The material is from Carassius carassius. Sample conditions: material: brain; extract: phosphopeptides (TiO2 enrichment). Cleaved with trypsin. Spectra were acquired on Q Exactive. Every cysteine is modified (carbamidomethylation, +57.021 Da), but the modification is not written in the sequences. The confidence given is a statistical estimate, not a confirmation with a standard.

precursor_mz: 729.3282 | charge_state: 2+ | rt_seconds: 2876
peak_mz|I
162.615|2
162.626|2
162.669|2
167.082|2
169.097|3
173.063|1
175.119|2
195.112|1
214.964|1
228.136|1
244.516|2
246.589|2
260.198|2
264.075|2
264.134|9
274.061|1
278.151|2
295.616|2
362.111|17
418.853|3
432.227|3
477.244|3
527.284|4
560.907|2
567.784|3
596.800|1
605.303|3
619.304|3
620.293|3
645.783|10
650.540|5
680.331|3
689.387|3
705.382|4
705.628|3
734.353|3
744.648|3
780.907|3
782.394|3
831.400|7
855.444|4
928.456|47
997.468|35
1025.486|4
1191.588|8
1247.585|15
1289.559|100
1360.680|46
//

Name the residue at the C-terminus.
That is lysine (K).

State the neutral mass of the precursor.
Applying (m/z − 1.00728) × 2 yields 1456.642 Da.

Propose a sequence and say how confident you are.
PAPPS(ph)PPQEAQMK
Probability: 0.99
Competing matches: n/a

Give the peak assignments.
ion	m/z
b2	169.097
int. PP	195.112
y2	278.151
int. PPS(ph)	362.111
b5-98	432.227
y4	477.244
p-98^2+	680.331
y6	734.353
y7	831.400
y8	928.456
y9-98	997.468
y11-98	1191.588
y11	1289.559